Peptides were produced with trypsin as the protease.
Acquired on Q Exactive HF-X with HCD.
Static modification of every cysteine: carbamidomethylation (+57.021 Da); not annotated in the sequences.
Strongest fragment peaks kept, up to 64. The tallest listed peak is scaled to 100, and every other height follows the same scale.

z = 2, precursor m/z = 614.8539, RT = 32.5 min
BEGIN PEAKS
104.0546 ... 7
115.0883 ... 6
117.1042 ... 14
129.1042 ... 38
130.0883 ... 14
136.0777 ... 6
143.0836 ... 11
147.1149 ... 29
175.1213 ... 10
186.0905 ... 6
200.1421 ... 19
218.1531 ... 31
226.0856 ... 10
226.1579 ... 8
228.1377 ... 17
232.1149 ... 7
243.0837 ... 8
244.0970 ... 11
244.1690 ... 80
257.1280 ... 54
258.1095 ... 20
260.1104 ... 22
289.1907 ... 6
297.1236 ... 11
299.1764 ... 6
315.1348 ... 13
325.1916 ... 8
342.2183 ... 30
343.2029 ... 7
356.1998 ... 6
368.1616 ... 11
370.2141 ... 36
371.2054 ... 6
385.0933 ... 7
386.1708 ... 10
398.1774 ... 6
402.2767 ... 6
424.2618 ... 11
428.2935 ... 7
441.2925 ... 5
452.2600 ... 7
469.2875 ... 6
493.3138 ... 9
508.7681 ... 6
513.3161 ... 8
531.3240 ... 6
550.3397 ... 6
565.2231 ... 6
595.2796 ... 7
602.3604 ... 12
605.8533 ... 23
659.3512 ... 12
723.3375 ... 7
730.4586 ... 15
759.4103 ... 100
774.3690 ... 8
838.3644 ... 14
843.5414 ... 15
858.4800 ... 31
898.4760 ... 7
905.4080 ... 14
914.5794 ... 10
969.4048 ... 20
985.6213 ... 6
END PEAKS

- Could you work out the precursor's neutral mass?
  1227.693 Da, i.e. (m/z − 1.00728) × 2.

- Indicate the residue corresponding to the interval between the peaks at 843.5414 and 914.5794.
  Measured gap 71.0380 versus residue mass 71.0371: a match to alanine (A).

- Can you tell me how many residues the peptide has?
  It contains 12 residues.

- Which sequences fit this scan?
  ENAALKAEAIAK, fairly high, 90%

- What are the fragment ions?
  y1+ at 147.1149, y2+ at 218.1531, y4+ at 402.2767, y5+ at 531.3240, y6+ at 602.3604, y7+ at 730.4586, y8+ at 843.5414, y9+ at 914.5794, y10+ at 985.6213, y10++ at 493.3138, y11++ at 550.3397, b2+ at 244.0970, b3+ at 315.1348, b4+ at 386.1708, b9+ at 898.4760, y1-H2O+ at 129.1042, y1-NH3+ at 130.0883, y2-H2O+ at 200.1421, y5-H2O+ at 513.3161, b2-H2O+ at 226.0856, b3-H2O+ at 297.1236, b4-H2O+ at 368.1616, prec-H2O++ at 605.8533, int NAA at 257.1280, int NAAL at 370.2141

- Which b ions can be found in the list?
  b2, b3, b4 and b9.

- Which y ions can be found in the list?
  y1, y2, y4, y5, y6, y7, y8, y9, y10 and y11.